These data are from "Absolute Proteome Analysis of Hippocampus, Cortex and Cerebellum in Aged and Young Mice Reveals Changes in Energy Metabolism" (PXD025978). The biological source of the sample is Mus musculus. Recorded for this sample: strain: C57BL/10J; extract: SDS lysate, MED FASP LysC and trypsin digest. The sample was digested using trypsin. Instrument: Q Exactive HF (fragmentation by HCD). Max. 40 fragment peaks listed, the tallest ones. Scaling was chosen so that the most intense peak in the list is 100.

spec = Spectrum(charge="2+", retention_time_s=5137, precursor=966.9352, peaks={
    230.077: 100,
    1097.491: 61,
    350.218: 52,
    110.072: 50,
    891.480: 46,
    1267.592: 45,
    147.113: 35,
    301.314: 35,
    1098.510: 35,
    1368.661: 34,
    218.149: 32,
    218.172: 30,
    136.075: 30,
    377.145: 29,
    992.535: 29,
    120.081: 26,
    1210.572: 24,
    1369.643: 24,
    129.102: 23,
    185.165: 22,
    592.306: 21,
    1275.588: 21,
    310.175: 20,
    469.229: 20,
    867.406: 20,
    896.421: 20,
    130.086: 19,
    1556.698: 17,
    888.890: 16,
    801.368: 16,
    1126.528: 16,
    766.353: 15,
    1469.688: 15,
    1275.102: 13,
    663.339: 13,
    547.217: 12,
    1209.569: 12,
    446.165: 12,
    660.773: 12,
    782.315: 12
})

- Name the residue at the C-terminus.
  Lysine, symbol K.

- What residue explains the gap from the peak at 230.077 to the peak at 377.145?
  The observed gap, 147.068, agrees with the residue mass of phenylalanine (F), 147.068.

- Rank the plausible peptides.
  DNFSTTGIETTCASNMLK, probability 0.99

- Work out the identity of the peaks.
  120.081  imm(F)
129.102  y1-18
130.086  y1-17
147.113  y1
230.077  b2
377.145  b3
446.165  b4-18
547.217  b5-18
592.306  y5
663.339  y6
766.353  y7
867.406  y8
1097.491  y10
1210.572  y11
1267.592  y12
1368.661  y13
1469.688  y14
1556.698  y15

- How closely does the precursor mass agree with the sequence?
  The m/z calculates to 966.9375, so the error is -2.4 ppm.

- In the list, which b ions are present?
  b2 and b3.